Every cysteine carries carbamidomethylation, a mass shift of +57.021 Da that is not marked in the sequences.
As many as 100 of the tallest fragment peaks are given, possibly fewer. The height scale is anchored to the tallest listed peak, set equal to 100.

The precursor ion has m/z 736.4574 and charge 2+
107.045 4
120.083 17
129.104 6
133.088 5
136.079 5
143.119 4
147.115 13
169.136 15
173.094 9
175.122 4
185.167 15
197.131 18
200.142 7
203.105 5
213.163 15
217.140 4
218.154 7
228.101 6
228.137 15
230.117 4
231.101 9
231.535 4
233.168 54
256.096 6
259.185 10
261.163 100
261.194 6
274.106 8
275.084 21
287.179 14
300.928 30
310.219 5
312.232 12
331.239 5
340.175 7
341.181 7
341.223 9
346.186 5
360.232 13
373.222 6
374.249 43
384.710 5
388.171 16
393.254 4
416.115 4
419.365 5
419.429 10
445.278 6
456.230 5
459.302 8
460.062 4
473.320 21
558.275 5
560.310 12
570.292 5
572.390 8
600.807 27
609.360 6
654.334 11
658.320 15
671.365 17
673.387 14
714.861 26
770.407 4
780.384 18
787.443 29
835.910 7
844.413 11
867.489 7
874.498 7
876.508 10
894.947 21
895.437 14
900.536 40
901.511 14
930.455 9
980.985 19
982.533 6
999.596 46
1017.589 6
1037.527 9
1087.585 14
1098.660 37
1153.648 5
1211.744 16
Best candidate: LFIVVLNLDNLAK
Confidence in the match: 99%
Elemental formula: C70H118N16O18; Calculated monoisotopic mass: 1470.8810 Da; Precursor mass error: +13.1 ppm; Share of listed intensity explained: 47%; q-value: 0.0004
Fragment matches: 120.083: Imm-F, 129.104: y1-H2O, 147.115: y1, 200.142: y2-H2O, 218.154: y2, 233.168: a2, 261.163: b2, 312.232: int. IVV, 331.239: y3, 341.223: int. LNL, 360.232: int. FIV, 374.249: b3, 445.278: y4, 459.302: int. FIVV, 473.320: b4, 560.310: y5, 572.390: b5, 673.387: y6, 770.407: y7-NH3, 787.443: y7, 900.536: y8, 999.596: y9, 1098.660: y10, 1211.744: y11

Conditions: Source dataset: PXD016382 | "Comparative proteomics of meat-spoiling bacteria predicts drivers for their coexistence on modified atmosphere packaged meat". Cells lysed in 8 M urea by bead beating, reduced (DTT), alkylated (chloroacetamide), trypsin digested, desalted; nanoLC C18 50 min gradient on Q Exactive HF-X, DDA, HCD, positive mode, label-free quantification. Conditions of this sample: material: bacterial cells; medium: meat simulation medium; time: exponential growth phase. Enzyme: trypsin. Instrument and fragmentation method: Q Exactive HF-X, HCD.